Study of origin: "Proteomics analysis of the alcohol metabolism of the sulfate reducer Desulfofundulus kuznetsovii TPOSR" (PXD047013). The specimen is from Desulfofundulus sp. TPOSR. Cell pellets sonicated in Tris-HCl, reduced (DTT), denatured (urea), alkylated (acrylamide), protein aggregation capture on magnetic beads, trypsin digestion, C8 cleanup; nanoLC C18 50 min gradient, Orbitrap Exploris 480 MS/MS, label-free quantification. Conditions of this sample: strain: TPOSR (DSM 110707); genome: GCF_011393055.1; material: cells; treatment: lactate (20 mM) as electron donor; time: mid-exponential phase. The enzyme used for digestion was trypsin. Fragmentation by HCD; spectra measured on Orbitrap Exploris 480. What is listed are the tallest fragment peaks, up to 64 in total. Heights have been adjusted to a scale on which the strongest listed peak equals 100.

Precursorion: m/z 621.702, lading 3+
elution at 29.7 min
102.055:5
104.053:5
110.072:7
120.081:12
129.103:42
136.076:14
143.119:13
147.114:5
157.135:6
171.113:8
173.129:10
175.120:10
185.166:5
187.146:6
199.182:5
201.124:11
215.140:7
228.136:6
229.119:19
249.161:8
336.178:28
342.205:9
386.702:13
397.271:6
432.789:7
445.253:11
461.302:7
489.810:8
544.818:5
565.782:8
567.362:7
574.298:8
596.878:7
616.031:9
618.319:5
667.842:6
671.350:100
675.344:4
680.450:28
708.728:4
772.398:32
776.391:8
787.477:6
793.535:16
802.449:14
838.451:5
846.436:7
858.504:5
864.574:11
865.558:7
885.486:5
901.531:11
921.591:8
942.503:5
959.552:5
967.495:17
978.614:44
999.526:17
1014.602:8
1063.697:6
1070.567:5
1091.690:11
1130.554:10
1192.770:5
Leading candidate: LSRPLILAGGLTPENVGR (99%)
Mods: none; Molecular formula: C82H143N25O24; Calculated mass: 1862.0738 Da; Intensity explained: 63%; Bond coverage: 12 of 17; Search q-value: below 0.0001; Measured neutral mass: 1862.084 Da
Assignments: y6 (671.350), b10 (978.614), y7 (772.398), y6++ (336.178), b6 (680.450), y10 (999.526), b7 (793.535), y7++ (386.702), GL-CO internal (143.119), y4 (445.253), b2 (201.124), b11 (1091.690), b8 (864.574), a2 (173.129), y1 (175.120), prec-NH3+++ (616.031), GL internal (171.113), b9 (921.591), b10++ (489.810), y5 (574.298), b12++ (596.878), b9++ (461.302), LT internal (215.140), b5 (567.362), b8++ (432.789), a11 (1063.697), GGL internal (228.136), b7++ (397.271), LT-CO internal (187.146), y8 (885.486), y11 (1070.567), Imm-E (102.055), y9 (942.503)